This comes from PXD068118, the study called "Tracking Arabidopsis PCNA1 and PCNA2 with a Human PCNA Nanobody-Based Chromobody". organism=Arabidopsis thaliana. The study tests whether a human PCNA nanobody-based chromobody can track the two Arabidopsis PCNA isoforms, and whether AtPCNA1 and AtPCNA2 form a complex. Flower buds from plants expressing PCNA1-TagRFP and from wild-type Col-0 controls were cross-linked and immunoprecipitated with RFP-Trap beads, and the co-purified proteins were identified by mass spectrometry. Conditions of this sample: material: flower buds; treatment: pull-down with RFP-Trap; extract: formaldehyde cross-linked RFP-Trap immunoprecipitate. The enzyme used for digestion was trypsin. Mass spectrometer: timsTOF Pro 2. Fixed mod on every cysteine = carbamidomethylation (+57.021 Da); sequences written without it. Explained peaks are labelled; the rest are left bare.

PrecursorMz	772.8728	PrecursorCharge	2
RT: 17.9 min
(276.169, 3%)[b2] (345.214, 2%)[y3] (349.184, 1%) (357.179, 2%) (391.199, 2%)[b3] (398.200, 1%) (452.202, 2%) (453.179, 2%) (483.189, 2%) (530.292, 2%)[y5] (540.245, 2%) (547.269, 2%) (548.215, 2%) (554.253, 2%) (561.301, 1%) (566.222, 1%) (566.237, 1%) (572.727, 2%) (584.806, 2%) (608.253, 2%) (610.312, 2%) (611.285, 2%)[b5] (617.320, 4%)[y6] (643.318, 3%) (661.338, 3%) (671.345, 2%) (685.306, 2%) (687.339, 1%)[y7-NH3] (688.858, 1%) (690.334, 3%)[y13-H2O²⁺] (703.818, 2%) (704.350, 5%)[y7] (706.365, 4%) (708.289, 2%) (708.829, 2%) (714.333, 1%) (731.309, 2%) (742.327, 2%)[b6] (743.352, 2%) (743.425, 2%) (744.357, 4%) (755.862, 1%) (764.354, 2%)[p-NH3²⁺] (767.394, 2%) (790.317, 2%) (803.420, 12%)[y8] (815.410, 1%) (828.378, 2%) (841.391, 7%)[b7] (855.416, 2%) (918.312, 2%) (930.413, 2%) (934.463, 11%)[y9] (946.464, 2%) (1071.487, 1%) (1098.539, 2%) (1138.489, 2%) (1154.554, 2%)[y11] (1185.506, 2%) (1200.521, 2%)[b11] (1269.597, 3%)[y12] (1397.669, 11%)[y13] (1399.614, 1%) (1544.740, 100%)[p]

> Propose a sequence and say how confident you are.
FKDGYMVSSGQPTK
Confidence: 99%

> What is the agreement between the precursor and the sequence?
A theoretical m/z of 772.8743 puts the error at -2.0 ppm.

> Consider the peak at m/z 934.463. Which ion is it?
m/z 934.463 is assigned as y9, that is, the last 9 residues (MVSSGQPTK), charge 1+.

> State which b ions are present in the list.
b2, b3, b5, b6, b7 and b11.

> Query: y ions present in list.
y3, y5, y6, y7, y8, y9, y11, y12 and y13.